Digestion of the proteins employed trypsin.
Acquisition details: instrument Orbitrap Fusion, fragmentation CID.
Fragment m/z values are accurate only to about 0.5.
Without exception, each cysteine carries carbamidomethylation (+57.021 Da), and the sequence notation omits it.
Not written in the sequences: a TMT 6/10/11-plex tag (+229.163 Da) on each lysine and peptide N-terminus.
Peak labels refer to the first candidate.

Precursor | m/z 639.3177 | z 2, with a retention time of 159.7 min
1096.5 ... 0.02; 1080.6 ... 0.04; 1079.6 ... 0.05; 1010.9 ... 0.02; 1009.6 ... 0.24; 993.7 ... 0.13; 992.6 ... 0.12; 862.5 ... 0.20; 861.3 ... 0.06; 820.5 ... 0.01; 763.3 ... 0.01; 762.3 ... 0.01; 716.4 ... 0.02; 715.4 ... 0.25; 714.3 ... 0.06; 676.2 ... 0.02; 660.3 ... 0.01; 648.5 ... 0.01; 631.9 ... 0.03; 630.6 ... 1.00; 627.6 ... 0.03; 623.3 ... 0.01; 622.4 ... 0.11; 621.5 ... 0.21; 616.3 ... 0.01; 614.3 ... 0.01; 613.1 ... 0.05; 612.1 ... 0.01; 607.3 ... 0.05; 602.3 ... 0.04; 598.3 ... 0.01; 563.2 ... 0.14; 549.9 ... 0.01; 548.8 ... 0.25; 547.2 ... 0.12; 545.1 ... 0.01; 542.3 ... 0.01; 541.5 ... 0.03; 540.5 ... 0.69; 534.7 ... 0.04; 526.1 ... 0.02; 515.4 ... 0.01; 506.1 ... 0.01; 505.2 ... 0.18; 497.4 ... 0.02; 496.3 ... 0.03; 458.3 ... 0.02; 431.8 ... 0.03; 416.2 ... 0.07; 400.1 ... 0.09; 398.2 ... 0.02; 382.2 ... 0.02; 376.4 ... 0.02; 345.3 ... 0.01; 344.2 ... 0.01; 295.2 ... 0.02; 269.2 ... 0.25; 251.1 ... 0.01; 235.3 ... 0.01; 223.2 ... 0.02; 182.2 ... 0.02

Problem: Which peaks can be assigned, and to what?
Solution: 182.2 y1 +Y, 269.2 y2 +S, 416.2 y3 +M[Oxidation], 563.2 y4 +F, 602.3 b4, 715.4 b5 +I, 862.5 b6 +F, 1009.6 b7 +M[Oxidation], 1096.5 b8 +S, 1079.6 b8-NH3, 630.6 precursor-H2O++, 716.4 b5 isotope, 1080.6 b8-NH3 isotope

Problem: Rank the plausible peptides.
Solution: DLGSIFM[Oxidation]SY (confidence 99%)

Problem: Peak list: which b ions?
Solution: b4, b5, b6, b7 and b8.

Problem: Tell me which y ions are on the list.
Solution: y1, y2, y3 and y4.

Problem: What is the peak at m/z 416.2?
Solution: The ion at m/z 416.2 is y3, corresponding to the last 3 residues (MSY), charge 1+.